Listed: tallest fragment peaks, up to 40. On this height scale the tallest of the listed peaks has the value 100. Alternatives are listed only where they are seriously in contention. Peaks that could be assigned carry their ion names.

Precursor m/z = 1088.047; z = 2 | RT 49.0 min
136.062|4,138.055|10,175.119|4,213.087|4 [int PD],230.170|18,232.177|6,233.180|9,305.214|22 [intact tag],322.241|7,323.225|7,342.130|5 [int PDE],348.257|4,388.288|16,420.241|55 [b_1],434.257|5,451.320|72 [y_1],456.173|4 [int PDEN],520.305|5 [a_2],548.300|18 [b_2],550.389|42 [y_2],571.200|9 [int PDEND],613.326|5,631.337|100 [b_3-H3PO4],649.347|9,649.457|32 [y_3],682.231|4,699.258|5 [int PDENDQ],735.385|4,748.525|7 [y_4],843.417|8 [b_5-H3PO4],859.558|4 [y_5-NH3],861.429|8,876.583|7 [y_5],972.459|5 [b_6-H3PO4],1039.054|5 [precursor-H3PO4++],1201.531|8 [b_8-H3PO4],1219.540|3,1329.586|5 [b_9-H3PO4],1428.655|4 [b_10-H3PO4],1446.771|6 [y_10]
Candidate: [TMTpro]-DQT[Phospho]PDENDQVVVK[TMTpro], probability 99%
PTMs: a TMTpro tag on the N-terminus, phosphorylation on T3 and a TMTpro tag on K13
Elemental formula: C77[13C]14H150N19[15N]4O35P
Calculated monoisotopic mass: 2174.0753 Da
Matched intensity: 78%
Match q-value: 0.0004
Neutral mass: 2174.079 Da
Residues the ladder does not order: P4-D8

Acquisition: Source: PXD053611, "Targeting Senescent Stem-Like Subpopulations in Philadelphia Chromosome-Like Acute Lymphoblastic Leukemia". In terms of species, the sample is from Mus musculus. Conditions of this sample: run type: fraction series; material: leukemia cells from xenograft; health: CRLF2-rearranged Ph-like B-cell acute lymphoblastic leukemia; treatment: ruxolitinib in vivo; extract: TiO2 phosphopeptide enrichment; mixed channels: ruxolitinib 0, 3, 7, 28, 56 days in two xenograft models; fraction: 13. Digestion protease: trypsin. Spectra were recorded on Q Exactive HF using HCD fragmentation.